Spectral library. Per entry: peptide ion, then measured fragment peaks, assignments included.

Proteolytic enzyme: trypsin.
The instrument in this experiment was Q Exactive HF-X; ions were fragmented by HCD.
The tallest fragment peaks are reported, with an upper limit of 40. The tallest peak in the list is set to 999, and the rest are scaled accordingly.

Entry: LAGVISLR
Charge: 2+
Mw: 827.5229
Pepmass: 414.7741
mz_array: [110.073, 120.083, 129.104, 130.088, 147.115, 157.136, 159.079, 175.121, 185.131, 185.167, 187.074, 189.090, 197.131, 200.142, 201.126, 213.163, 215.142, 228.137, 233.168, 242.153, 260.200, 268.169, 271.180, 302.104, 313.227, 341.224, 358.212, 375.240, 389.256, 471.300, 473.313, 488.325, 504.285, 569.321, 586.399, 587.397, 614.429, 617.369, 644.417, 715.455]
intensity_array: [31, 108, 160, 32, 48, 553, 25, 122, 355, 175, 27, 31, 37, 35, 28, 56, 32, 41, 25, 202, 24, 32, 33, 27, 109, 37, 40, 138, 52, 28, 30, 428, 44, 34, 28, 73, 38, 223, 999, 485]
label: [null, null, null, null, null, "a2+", null, "y1+", "b2+", "int(VI-CO)", null, null, null, null, "int(IS)", "int(VI)", null, "int(AGV)", null, "b3+", null, null, "y2-NH3+", null, "a4+", "b4+", "y3-NH3+", "y3+", null, "y4-NH3+", null, "y4+", null, null, null, "y5+", null, null, "y6+", "y7+"]
Probability: 99%

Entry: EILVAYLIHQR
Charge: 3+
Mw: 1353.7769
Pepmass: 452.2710
mz_array: [110.073, 120.083, 129.067, 129.104, 136.077, 143.120, 147.115, 171.115, 175.121, 185.167, 197.131, 199.183, 207.115, 213.162, 215.142, 218.153, 220.624, 225.126, 227.178, 235.111, 243.137, 249.162, 277.164, 284.200, 303.181, 333.710, 334.175, 338.211, 348.196, 415.242, 419.272, 440.242, 447.266, 500.296, 553.327, 556.840, 666.413, 676.358, 829.477, 900.516]
intensity_array: [63, 79, 117, 61, 430, 214, 65, 119, 156, 667, 533, 217, 404, 317, 999, 81, 115, 110, 85, 371, 205, 98, 176, 136, 231, 339, 141, 239, 227, 486, 73, 805, 94, 401, 844, 123, 644, 98, 338, 494]
label: ["imm H", null, null, null, "imm Y", "int(VA-CO)", null, "int(VA)", "y1+", "int(LV-CO)", null, "int(IL-CO)", "int(AY-CO)", "int(LV)", "a2+", null, "y3++", "b2-H2O+", "int(IL)", "int(AY)", "b2+", null, "y4++", "int(LVA)", "y2+", "y5++", null, "b3-H2O+", "int(AYL)", "y6++", null, "y3+", "int(LVAY)", "y8++", "y4+", "y9++", "y5+", null, "y6+", "y7+"]
Probability: 99%

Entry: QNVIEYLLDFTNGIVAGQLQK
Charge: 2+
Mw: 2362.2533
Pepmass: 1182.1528
mz_array: [225.102, 226.085, 243.112, 243.138, 258.147, 275.175, 297.159, 324.171, 325.154, 342.180, 388.260, 406.203, 410.245, 437.257, 438.240, 455.267, 456.257, 566.300, 567.285, 573.343, 584.312, 634.297, 644.382, 729.367, 730.350, 731.343, 743.452, 747.378, 843.437, 860.462, 913.559, 1027.602, 1128.652, 1164.639, 1173.154, 1275.724, 1390.749, 1503.837, 1616.919, 1779.989]
intensity_array: [123, 133, 614, 175, 111, 175, 181, 258, 365, 999, 291, 142, 250, 137, 438, 337, 135, 158, 555, 696, 309, 111, 875, 134, 451, 142, 655, 423, 307, 302, 316, 360, 532, 196, 150, 441, 701, 583, 270, 168]
label: ["b2-H2O+", "b2-NH3+", "b2+", "int(IE)", "y2-NH3+", "y2+", null, "b3-H2O+", "b3-NH3+", "b3+", "y3+", "int(IEY)", null, "b4-H2O+", "b4-NH3+", "b4+", null, "b5-H2O+", "b5-NH3+", "y5+", "b5+", null, "y6+", "b6-H2O+", "b6-NH3+", null, "y7+", "b6+", "b7-NH3+", "b7+", "y9+", "y10+", "y11+", null, "p-H2O++", "y12+", "y13+", "y14+", "y15+", "y16+"]
Probability: 99%

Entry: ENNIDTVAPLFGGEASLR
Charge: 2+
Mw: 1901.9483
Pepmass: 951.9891
mz_array: [129.104, 136.078, 147.115, 175.121, 185.167, 200.106, 213.163, 226.085, 244.096, 299.175, 340.129, 345.217, 358.139, 425.219, 426.204, 443.231, 446.278, 453.214, 455.196, 471.224, 669.291, 689.366, 751.340, 768.365, 769.350, 829.450, 836.436, 839.413, 857.406, 943.457, 962.522, 988.505, 993.535, 1046.576, 1117.613, 1132.628, 1216.683, 1317.735, 1332.742, 1432.760]
intensity_array: [82, 76, 53, 72, 84, 104, 63, 56, 154, 78, 175, 141, 267, 129, 53, 68, 50, 114, 59, 84, 68, 155, 72, 50, 54, 98, 101, 56, 52, 51, 173, 51, 56, 999, 799, 183, 172, 164, 72, 325]
label: [null, null, null, "y1+", null, null, null, "b2-H2O+", "b2+", null, "b3-H2O+", null, "b3+", null, null, "a4+", "y4+", "b4-H2O+", null, "b4+", "b6-H2O+", "y7+", null, "b7-H2O+", "b7-NH3+", null, "y8+", null, "b8+", null, null, null, null, "y10+", "y11+", null, "y12+", "y13+", null, "y14+"]
Probability: 90%

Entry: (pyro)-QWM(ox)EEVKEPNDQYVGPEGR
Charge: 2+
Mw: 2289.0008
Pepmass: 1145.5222
mz_array: [123.720, 127.275, 127.331, 232.143, 259.096, 277.088, 316.100, 406.132, 409.214, 445.159, 458.241, 510.208, 515.263, 574.203, 606.197, 614.335, 639.249, 703.248, 744.867, 777.401, 794.402, 802.317, 858.925, 905.459, 995.457, 1041.450, 1059.458, 1079.500, 1081.508, 1104.516, 1113.524, 1114.489, 1136.522, 1231.584, 1321.587, 1342.619, 1360.628, 1385.583, 1488.726, 1587.800]
intensity_array: [41, 107, 78, 134, 42, 52, 41, 59, 52, 221, 76, 37, 343, 226, 39, 103, 86, 322, 106, 70, 102, 91, 50, 257, 124, 60, 323, 101, 404, 48, 999, 146, 91, 793, 39, 41, 286, 99, 173, 39]
label: [null, null, null, "y2+", "int(EE)", "int(M(ox)E)", null, "int(M(ox)EE)", null, "b3+", "y4+", "b4-CH4SO+", "y5+", "b4+", null, "y6+", "b5-CH4SO+", "b5+", "y13++", "y7+", "y14++", "b6+", "y15++", "y8+", "b8-CH4SO+", "b8-H2O+", "b8+", null, null, null, "p-CH4SO++", null, "p-H2O++", "y11+", "b11-CH4SO+", "y12-H2O+", "y12+", "b11+", "y13+", "y14+"]
Probability: 99%